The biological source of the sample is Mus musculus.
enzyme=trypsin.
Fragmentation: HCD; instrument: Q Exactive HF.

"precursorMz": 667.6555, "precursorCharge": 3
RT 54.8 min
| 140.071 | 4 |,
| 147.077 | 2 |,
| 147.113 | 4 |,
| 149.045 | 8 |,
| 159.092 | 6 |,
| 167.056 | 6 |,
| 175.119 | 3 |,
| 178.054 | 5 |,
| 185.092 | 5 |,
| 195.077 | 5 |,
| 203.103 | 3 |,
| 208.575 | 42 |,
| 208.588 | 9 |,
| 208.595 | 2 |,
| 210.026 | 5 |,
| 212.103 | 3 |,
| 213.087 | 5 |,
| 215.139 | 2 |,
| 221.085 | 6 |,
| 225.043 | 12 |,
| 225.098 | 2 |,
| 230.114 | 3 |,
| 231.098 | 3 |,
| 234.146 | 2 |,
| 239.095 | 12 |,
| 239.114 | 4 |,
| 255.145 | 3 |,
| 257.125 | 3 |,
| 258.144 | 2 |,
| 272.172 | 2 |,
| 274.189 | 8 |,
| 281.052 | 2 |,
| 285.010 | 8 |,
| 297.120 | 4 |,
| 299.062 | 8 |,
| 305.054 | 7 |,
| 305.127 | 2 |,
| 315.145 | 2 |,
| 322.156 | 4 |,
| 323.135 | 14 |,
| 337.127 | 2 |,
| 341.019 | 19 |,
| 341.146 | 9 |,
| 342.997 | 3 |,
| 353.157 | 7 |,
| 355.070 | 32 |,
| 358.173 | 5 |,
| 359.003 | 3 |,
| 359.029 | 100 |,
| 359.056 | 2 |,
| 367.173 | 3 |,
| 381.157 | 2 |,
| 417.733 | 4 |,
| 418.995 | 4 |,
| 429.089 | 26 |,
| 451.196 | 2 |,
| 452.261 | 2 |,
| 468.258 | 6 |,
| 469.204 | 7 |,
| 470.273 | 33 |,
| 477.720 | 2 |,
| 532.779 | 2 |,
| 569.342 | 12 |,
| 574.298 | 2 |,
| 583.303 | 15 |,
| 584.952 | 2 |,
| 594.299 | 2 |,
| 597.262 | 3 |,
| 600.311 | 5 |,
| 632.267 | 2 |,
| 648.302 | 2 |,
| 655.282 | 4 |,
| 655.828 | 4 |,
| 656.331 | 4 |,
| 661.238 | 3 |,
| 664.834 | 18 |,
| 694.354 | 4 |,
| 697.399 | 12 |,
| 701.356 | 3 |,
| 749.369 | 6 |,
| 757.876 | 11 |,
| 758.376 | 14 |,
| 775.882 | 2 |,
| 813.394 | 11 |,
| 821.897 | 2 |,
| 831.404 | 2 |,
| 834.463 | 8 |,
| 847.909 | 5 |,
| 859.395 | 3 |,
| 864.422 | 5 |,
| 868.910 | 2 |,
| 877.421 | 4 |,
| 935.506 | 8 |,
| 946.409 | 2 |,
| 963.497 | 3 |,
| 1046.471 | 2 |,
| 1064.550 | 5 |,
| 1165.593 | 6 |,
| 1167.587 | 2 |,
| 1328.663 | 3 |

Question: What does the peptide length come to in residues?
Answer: Residue count: 16.

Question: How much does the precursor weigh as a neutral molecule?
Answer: The value is 1999.945 Da, the product of (m/z − 1.00728) and 3.

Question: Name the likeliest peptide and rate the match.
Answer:
* ETQQWYTETHQVPTPR (prob. 99%)

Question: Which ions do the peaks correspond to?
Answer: 175.119 y1; 272.172 y2; 470.273 y4; 569.342 y5; 697.399 y6; 834.463 y7; 417.733 y7 2+; 935.506 y8; 468.258 y8 2+; 1064.550 y9; 532.779 y9 2+; 1165.593 y10; 583.303 y10 2+; 1328.663 y11; 664.834 y11 2+; 757.876 y12 2+; 821.897 y13 2+; 231.098 b2; 255.145 y2-NH3; 452.261 y4-H2O; 574.298 y10-H2O 2+; 655.828 y11-H2O 2+; 749.369 y12-NH3 2+; 813.394 y13-NH3 2+; 877.421 y14-NH3 2+; 213.087 b2-H2O; 341.146 b3-H2O; 469.204 b4-H2O; 655.282 b5-H2O; 203.103 a2; 358.173 TQQ internal; 367.173 THQ internal; 451.196 WYT internal; 159.092 imm(W); 656.331 y11-H2O 2+ isotope; 758.376 y12 2+ isotope

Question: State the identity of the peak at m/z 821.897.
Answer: Assignment for m/z 821.897: y13 2+, i.e. the last 13 residues (QWYTETHQVPTPR), charge 2+.

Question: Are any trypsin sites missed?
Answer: There are none.

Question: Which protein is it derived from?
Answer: Semaphorin-4B (Sema4b, Q62179), residues 367 to 382.